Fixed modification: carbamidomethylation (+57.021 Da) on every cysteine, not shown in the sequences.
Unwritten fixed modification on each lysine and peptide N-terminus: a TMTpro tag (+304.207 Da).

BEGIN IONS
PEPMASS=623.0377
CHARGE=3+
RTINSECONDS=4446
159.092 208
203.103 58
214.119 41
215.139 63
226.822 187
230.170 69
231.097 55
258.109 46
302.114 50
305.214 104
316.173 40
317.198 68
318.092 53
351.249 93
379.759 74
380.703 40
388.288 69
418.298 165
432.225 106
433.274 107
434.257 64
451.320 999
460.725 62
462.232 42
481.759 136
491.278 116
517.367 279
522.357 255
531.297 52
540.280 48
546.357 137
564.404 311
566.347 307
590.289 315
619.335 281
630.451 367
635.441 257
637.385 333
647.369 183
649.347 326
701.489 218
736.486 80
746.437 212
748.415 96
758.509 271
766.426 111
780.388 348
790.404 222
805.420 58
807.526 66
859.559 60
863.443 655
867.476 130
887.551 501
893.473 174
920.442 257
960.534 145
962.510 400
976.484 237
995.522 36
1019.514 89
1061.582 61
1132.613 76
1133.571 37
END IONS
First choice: IVIAGEITEADK
Reliability: secure, 99%
Chemical formula: C71[13C]14H145N15[15N]4O26; Theoretical neutral mass: 1866.0959 Da; Share of listed intensity explained: 38%; Cleavages seen: 11 of 11; Neutral mass: 1866.091 Da
Identified fragments:
ion	m/z
int(AGE)	258.109
whole tag	305.214
b1	418.298
y1	451.320
b2	517.367
y2	566.347
y9++	619.335
b3	630.451
y3	637.385
b4	701.489
y4-H2O	748.415
b5	758.509
y4	766.426
a6	859.559
y5	867.476
b6	887.551
Probably co-isolated: ADQWDVNVALK, charge 3, m/z 623.02; its peaks: b2 491.278, y2 564.404, y3 635.441, b4 805.420, b5 920.442, b6 1019.514

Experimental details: Digested with trypsin. These spectra were measured on Orbitrap Fusion Lumos.